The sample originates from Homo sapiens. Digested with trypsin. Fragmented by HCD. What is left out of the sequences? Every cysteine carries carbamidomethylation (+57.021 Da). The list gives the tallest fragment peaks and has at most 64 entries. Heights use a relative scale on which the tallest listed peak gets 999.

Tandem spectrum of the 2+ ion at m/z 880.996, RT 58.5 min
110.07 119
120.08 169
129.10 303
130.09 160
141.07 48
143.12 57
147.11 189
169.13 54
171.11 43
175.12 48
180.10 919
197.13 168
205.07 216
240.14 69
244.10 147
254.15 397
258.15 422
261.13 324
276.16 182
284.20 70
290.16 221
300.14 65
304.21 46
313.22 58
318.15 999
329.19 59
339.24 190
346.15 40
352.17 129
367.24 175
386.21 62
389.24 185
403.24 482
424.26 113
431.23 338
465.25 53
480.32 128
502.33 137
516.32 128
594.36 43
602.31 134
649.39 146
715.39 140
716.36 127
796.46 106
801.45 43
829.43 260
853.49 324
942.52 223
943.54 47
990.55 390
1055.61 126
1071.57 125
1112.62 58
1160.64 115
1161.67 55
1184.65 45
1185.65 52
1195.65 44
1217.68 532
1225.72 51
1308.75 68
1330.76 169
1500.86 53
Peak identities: 318.15 -> b3, 1217.68 -> y11, 403.24 -> a4, 258.15 -> y2-H2O, 254.15 -> b3-CH4SO, 990.55 -> y8, 431.23 -> b4, 261.13 -> b2, 853.49 -> y7, 129.10 -> y1-H2O, 290.16 -> a3, 205.07 -> int. M(ox)G, 147.11 -> y1, 389.24 -> y3, 276.16 -> y2, 367.24 -> b4-CH4SO, 120.08 -> imm(F), 1330.76 -> y12, 197.13 -> b2-CH4SO, 130.09 -> y1-NH3, 649.39 -> y5, 502.33 -> y4, 352.17 -> int. GFF, 480.32 -> b5-CH4SO, 110.07 -> imm(H), 1160.64 -> y10, 796.46 -> y6, 284.20 -> int. GLI, 1308.75 -> b13-CH4SO, 300.14 -> b3-H2O, 143.12 -> int. GL-CO, 1500.86 -> y14, 465.25 -> int. GFFL, 594.36 -> b7-CH4SO, 171.11 -> int. GL
Peptide call: LM(ox)GLIGGIHGFFLIEK
Assignment confidence: 0.99
Competing matches: none close
PTMs: oxidation on M2
Calculated mass: 1759.9695 Da
Bond coverage: 13 of 15
Observed mass: 1759.977 Da
Order not fixed by the main ion series: L1-M2, G7-I8